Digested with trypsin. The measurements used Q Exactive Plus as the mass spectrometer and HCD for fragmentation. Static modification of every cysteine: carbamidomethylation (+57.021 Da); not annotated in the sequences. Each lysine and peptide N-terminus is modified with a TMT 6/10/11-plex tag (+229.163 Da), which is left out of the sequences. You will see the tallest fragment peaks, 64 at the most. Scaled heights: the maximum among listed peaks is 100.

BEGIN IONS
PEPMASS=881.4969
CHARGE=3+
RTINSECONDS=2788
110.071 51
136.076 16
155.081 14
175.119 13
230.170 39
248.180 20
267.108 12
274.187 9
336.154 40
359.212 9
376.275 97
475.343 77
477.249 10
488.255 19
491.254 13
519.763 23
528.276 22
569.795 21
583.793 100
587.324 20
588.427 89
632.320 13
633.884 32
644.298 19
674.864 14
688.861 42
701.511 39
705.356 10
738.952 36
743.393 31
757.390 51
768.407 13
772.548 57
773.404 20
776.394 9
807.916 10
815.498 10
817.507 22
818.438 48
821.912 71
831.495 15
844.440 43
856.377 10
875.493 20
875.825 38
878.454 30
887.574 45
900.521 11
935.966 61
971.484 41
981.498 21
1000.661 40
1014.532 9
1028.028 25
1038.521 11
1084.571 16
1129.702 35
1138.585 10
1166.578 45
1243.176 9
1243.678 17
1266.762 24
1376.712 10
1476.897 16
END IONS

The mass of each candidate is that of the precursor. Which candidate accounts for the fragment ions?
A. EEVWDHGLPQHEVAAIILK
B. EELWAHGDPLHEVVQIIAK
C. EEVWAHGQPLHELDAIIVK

Answer C: EEVWAHGQPLHELDAIIVK. The number of matched b and y ions is 5 for A, 3 for B and 34 for C.

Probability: 99%
Peaks accounted for:
* 110.071 = imm. H
* 230.170 = cleaved tag
* 267.108 = internal-HE
* 359.212 = b1
* 376.275 = y1
* 475.343 = y2
* 477.249 = internal-PLHE
* 488.255 = b2
* 491.254 = b6^2
* 519.763 = b7^2
* 583.793 = b8^2
* 587.324 = b3
* 588.427 = y3
* 632.320 = b9^2
* 633.884 = y9^2
* 688.861 = b10^2
* 701.511 = y4
* 705.356 = internal-PLHELD
* 738.952 = y11^2
* 757.390 = b11^2
* 772.548 = y5
* 773.404 = b4
* 821.912 = b12^2
* 831.495 = y13^2
* 844.440 = b5
* 875.493 = parent-H2O^3
* 875.825 = parent-NH3^3
* 878.454 = b13^2
* 887.574 = y6
* 935.966 = b14^2
* 971.484 = b15^2
* 981.498 = b6
* 1000.661 = y7
* 1028.028 = b16^2
* 1038.521 = b7
* 1084.571 = b17^2
* 1129.702 = y8
* 1138.585 = a8
* 1166.578 = b8
* 1266.762 = y9
* 1376.712 = b10
* 1476.897 = y11